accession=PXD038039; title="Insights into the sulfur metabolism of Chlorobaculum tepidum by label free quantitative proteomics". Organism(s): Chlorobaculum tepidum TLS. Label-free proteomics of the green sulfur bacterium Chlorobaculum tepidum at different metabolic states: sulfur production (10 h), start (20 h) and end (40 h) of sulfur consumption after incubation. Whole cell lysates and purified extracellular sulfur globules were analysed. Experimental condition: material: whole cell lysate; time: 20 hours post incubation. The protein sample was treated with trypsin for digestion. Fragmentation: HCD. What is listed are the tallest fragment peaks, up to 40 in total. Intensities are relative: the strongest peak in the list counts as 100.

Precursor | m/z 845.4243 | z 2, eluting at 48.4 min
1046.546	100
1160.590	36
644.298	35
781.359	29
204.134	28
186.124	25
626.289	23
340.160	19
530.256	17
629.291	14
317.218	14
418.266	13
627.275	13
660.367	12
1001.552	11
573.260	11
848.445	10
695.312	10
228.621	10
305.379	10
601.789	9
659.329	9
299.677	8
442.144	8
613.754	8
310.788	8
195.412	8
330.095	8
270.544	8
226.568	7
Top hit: ATGDGKNPTSTNQTLGK (90%)
Chemical formula: C68H116N22O28; Error: +0.7 ppm; Share of listed intensity explained: 65%; Bond coverage: 7 of 16; Protein's organism: Chlorobaculum tepidum; Neutral mass: 1688.834 Da; Cleavage: one end was not made by the enzyme; Residues whose order the peaks leave open: A1-K6, P8-T9, S10-T11, N12-Q13, G16-K17
Peak assignments: 204.134 = y2, 317.218 = y3, 418.266 = y4, 660.367 = y6, 848.445 = y8, 1046.546 = y10, 1160.590 = y11, 530.256 = b6, 644.298 = b7, 186.124 = y2-H2O, 626.289 = b7-H2O, 627.275 = b7-NH3, 629.291 = int. PTSTNQ